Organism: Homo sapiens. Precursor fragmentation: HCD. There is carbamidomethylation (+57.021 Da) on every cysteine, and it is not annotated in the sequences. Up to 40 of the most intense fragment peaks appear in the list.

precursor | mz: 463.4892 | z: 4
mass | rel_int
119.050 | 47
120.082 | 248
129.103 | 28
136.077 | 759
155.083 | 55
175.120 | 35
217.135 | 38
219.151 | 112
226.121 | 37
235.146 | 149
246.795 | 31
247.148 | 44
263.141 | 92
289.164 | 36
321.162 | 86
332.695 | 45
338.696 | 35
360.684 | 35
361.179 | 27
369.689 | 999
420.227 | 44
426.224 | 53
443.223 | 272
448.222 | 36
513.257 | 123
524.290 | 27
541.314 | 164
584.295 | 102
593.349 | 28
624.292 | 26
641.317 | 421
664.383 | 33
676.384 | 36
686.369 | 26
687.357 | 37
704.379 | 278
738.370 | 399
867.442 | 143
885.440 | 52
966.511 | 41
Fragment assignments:
m/z 175.120: y1 +R
m/z 289.164: y2 +N
m/z 426.224: y3 +H
m/z 513.257: y4 +S
m/z 584.295: y5 +A
m/z 641.317: y6 +G
m/z 321.162: y6^2
m/z 738.370: y7 +P
m/z 369.689: y7^2
m/z 246.795: y7^3
m/z 885.440: y8 +F
m/z 443.223: y8^2
m/z 541.314: b6
m/z 704.379: b7 +Y
m/z 867.442: b8 +Y
m/z 966.511: b9 +V
m/z 624.292: y6-NH3
m/z 360.684: y7-H2O^2
m/z 361.179: y7-NH3^2
m/z 524.290: b6-NH3
m/z 686.369: b7-H2O
m/z 687.357: b7-NH3
m/z 676.384: a7
m/z 155.083: internal PG
m/z 219.151: internal VF-CO
m/z 226.121: internal PGA
m/z 235.146: internal YV-CO
m/z 247.148: internal VF
m/z 263.141: internal YV
m/z 120.082: imm(F)
m/z 136.077: imm(Y)
ID: KQLGGGYYVFPGASHNR, near certain
Chemical formula: C84H123N25O23 | Calculated mass: 1849.9224 Da | Precursor error: +2.9 ppm | Share of listed intensity explained: 94% | Protein match: Deoxynucleoside triphosphate triphosphohydrolase SAMHD1 (SAMHD1, Q9Y3Z3) | Residues: 148-164 | Taxon: Homo sapiens | Order taken from the database: K1-G6